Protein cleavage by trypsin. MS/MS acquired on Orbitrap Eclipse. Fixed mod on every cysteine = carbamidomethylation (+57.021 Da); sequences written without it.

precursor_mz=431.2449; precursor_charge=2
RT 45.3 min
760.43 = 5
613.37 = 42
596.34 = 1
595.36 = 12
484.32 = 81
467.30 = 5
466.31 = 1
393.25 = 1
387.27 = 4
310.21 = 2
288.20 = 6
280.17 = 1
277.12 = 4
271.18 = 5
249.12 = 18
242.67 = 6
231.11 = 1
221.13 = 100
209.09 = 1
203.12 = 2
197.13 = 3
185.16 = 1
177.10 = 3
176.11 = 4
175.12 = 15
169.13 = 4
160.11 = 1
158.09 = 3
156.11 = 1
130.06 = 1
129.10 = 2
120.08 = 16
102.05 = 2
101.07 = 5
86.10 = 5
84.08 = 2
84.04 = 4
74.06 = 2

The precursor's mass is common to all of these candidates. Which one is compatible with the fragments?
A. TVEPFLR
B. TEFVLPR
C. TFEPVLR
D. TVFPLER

It is C, TFEPVLR.

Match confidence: very high
What each peak is: a1 = 74.06, imm. E-H2O = 84.04, imm. L/I = 86.10, imm. E = 102.05, imm. F = 120.08, y1-NH3 = 158.09, int PV-CO = 169.13, y1 = 175.12, int PV = 197.13, a2 = 221.13, b2-H2O = 231.11, y4^2 = 242.67, b2 = 249.12, y2-NH3 = 271.18, int FE = 277.12, y2 = 288.20, int PVL = 310.21, y3 = 387.27, y4-H2O = 466.31, y4-NH3 = 467.30, y4 = 484.32, y5-H2O = 595.36, y5-NH3 = 596.34, y5 = 613.37, y6 = 760.43